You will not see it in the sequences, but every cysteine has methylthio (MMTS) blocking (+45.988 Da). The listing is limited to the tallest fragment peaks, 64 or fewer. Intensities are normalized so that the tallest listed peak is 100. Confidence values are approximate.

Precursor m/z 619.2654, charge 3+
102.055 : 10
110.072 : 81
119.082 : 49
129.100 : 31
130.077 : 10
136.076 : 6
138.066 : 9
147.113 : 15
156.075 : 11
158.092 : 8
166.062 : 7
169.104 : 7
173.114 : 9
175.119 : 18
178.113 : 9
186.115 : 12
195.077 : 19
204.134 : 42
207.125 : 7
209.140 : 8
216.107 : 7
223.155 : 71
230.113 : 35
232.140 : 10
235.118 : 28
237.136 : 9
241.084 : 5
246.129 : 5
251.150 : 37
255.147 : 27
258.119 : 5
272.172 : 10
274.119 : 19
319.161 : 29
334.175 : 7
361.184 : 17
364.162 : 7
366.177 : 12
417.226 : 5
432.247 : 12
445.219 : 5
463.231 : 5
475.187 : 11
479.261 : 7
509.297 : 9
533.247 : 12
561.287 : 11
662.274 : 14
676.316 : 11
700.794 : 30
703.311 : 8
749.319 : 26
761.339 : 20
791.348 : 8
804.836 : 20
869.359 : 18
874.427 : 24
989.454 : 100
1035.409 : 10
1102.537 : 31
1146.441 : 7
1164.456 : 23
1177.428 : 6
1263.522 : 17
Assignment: TQEPHVEEDDDELDGK
Conf.: firm
Error: -0.6 ppm; Share of listed intensity explained: 37%; Bonds covered: 13 of 15; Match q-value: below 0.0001; From protein: Rho GDP dissociation inhibitor beta (ARHGDIB, F1NLT8); Organism: Gallus gallus; Order taken from the database: T1-Q2, E8-D9
Ion assignments:
147.11 → y1
204.13 → y2
319.16 → y3
432.25 → y4
561.29 → y5
676.32 → y6
791.35 → y7
1035.41 → y9
1164.46 → y10
1263.52 → y11
700.79 → y12^2
749.32 → y13^2
230.11 → b2
1146.44 → y10-H2O
804.84 → y14-H2O^2
869.36 → y15-NH3^2
364.16 → EPH internal
366.18 → HVE internal
463.23 → EPHV internal
102.06 → imm(E)
110.07 → imm(H)

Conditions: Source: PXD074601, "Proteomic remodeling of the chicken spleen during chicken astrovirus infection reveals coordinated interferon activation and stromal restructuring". Sampled organism(s): Gallus gallus. Peptides were generated by digestion with trypsin. The instrument in this experiment was Q Exactive.